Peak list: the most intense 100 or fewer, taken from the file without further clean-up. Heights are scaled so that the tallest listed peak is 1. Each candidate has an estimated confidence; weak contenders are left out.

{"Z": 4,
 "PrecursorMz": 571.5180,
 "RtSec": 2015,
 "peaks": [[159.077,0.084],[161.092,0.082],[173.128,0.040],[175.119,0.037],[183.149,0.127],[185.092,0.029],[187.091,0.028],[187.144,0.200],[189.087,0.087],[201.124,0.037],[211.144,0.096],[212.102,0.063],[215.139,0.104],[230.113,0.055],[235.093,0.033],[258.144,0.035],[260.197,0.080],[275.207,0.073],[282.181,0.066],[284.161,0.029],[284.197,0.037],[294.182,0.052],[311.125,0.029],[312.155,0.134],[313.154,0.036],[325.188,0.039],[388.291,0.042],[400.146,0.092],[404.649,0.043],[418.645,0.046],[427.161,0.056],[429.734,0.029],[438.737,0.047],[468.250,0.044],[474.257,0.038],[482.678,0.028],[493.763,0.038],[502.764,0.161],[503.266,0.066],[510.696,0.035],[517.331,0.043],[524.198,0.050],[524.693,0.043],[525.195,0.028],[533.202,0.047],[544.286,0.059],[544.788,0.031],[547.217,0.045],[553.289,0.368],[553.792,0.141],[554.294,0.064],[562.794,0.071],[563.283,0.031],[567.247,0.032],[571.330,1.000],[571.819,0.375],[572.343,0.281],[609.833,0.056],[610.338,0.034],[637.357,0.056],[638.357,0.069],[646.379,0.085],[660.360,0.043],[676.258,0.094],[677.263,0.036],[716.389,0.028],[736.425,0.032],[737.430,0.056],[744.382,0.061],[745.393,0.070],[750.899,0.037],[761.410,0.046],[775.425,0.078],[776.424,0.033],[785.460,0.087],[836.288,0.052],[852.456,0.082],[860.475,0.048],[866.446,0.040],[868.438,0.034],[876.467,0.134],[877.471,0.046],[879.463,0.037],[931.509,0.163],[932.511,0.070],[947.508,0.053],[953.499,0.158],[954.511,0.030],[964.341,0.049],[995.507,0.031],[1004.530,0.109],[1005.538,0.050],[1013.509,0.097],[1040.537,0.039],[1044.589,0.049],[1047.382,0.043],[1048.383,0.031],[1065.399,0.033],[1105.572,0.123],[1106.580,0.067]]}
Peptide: MMHFEC(cam)QTITGATEEEIKK (0.99)
Mods: carbamidomethylation on C6
Chemical formula: C96H155N25O33S3
Theoretical neutral mass: 2282.0381 Da
Precursor error: +2.1 ppm
Share of listed intensity explained: 37%
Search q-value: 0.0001
Protein's organism: Psylliodes chrysocephalus
Labelled peaks:
ion	m/z
internal TGA-18	212.102
internal TGA	230.113
a2	235.093
y2	275.207
y3	388.291
b3	400.146
b6^2	418.645
y7-18^2	429.734
y7^2	438.737
y8^2	474.257
b7^2	482.678
y9-18^2	493.763
y9^2	502.764
y9^2 iso1	503.266
y4	517.331
b8-18^2	524.198
b8^2	533.202
y10-18^2	544.286
y10-18^2 iso1	544.788
b4	547.217
y10^2	553.289
y10^2 iso1	553.792
y10^2 iso2	554.294
y11^2	609.833
y11^2 iso1	610.338
y5	646.379
y12^2	660.360
b5	676.258
b5 iso1	677.263
y6	775.425
y6 iso1	776.424
b6	836.288
y7	876.467
y7 iso1	877.471
y8	947.508
b7	964.341
y9	1004.530
y9 iso1	1005.538
b8-18	1047.382
b8-18 iso1	1048.383
b8	1065.399
y10	1105.572
y10 iso1	1106.580

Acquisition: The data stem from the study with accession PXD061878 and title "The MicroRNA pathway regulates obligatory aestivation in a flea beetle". Source species: Psylliodes chrysocephalus. Conditions of this sample: material: whole body, adult females (pool of 4). Digested with trypsin. Peptides were fragmented with HCD and the spectra were recorded on Q Exactive.